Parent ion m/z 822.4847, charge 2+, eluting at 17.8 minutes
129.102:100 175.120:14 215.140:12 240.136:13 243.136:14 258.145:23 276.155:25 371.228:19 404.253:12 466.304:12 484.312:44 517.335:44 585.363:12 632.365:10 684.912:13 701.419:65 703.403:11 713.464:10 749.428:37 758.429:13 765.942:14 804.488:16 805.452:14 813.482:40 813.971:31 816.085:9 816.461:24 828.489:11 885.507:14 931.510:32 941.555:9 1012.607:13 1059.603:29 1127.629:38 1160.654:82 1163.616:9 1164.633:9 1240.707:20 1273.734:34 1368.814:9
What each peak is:
276.155: y2
404.253: y3
517.335: y4
632.365: y5
703.403: y6
931.510: y8
1059.603: y9
1160.654: y10
1273.734: y11
701.419: y12++
765.942: y13++
243.136: b2
371.228: b3
484.312: b4
585.363: b5
713.464: b6
828.489: b7
941.555: b8
1012.607: b9
1127.629: b10
1240.707: b11
1368.814: b12
684.912: b12++
749.428: b13++
129.102: y1-H2O
258.145: y2-H2O
466.304: b4-H2O
215.140: a2
813.482: precursor-H2O++
813.971: precursor-NH3++
Peptide matches: {"LEKITKDLADLKEK": 0.99}
Mods: none
Monoisotopic mass: 1642.9505 Da
Error: +2.6 ppm
Bond coverage: 13 of 13
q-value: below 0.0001
Precursor neutral mass: 1642.955 Da
Residues the ladder does not order: none

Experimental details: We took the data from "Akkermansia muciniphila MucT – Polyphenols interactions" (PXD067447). Sample species: Akkermansia muciniphila ATCC BAA-835. Sample conditions: strain: MucT (ATCC BAA-835); material: cells; medium: basal medium; treatment: vehicle control; time: 21 h. The digesting enzyme was trypsin. MS/MS on Orbitrap Exploris 480, fragmentation by HCD.